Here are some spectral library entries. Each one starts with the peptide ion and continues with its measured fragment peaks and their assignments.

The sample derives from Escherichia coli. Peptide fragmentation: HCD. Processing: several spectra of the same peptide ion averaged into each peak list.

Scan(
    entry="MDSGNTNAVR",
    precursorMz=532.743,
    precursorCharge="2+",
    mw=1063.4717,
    peak_list={120.081: 87, 129.102: 320, 130.087: 117, 136.076: 123, 145.061: (69, "int SG"), 147.113: 190, 155.082: 99, 174.059: 257, 175.119: (488, "y_1"), 201.069: 368, 202.053: 61, 203.067: (59, "int DS"), 219.080: (310, "a_2"), 247.075: (459, "b_2"), 274.187: (126, "y_2"), 334.107: (103, "b_3"), 345.225: (151, "y_3"), 459.268: (202, "y_4"), 560.315: (316, "y_5"), 674.359: (220, "y_6"), 731.379: (375, "y_7"), 801.387: (96, "y_8-NH3"), 818.412: (999, "y_8"), 915.428: (118, "y_9-H2O"), 916.417: (114, "y_9-NH3"), 933.440: (679, "y_9")}
)
Probability correct: 99%

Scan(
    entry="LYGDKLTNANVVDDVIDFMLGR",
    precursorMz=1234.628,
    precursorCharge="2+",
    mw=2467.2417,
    peak_list={175.120: (195, "y_1"), 232.142: (271, "y_2"), 249.161: (193, "a_2"), 277.156: (149, "b_2"), 283.142: 162, 301.153: (118, "int GDK"), 345.226: (222, "y_3"), 449.206: (241, "b_4"), 476.268: (240, "y_4"), 577.301: (323, "b_5"), 623.337: (999, "y_5"), 662.391: (129, "a_6"), 672.375: (347, "b_6-H2O"), 690.386: (652, "b_6"), 738.364: (394, "y_6"), 773.424: (122, "b_7-H2O"), 791.434: (303, "b_7"), 851.448: (272, "y_7"), 905.477: (195, "b_8"), 950.518: (450, "y_8"), 976.515: (228, "b_9"), 1010.534: (272, "y_18++"), 1065.545: (591, "y_9"), 1090.559: (127, "b_10"), 1096.560: (248, "y_20++"), 1178.593: 126, 1180.573: (552, "y_10"), 1189.626: (207, "b_11"), 1225.635: (267, "p-H2O++"), 1226.128: (555, "p-NH3++"), 1279.643: (874, "y_11"), 1378.710: (383, "y_12"), 1403.723: (165, "b_13"), 1492.756: (676, "y_13"), 1518.754: (127, "b_14"), 1563.793: (525, "y_14"), 1677.836: (592, "y_15"), 1778.893: (995, "y_16"), 1845.943: (182, "b_17"), 1891.979: (480, "y_17")}
)
Probability correct: 99%

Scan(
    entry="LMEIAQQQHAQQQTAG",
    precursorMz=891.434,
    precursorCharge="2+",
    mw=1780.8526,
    peak_list={129.066: (49, "y_2-H2O"), 145.097: (151, "int TA-CO"), 146.092: 57, 147.077: (130, "y_2"), 169.133: 585, 173.092: (220, "int TA"), 197.129: 120, 200.103: (113, "int AQ"), 212.103: 133, 215.139: (74, "int EI-CO"), 217.137: (881, "a_2"), 240.097: 105, 243.133: (50, "int EI"), 245.132: (844, "b_2"), 248.124: (68, "y_3"), 257.124: (135, "int QQ"), 261.090: (249, "int ME"), 296.159: 49, 323.134: 52, 340.163: 52, 341.146: 53, 358.172: (197, "y_4-H2O"), 374.174: (999, "b_3"), 445.210: (129, "int MEIA"), 459.263: (75, "a_4"), 486.231: (54, "y_5-H2O"), 487.258: (118, "b_4"), 792.367: 51, 840.397: (68, "y_8"), 920.432: 64, 1048.484: 49, 1079.511: 51, 1131.521: 55, 1132.510: 60, 1207.541: (64, "y_11-NH3"), 1278.620: (168, "b_11"), 1290.608: 52, 1295.615: (144, "y_12"), 1406.683: (145, "b_12"), 1408.716: 49}
)
Probability correct: 99%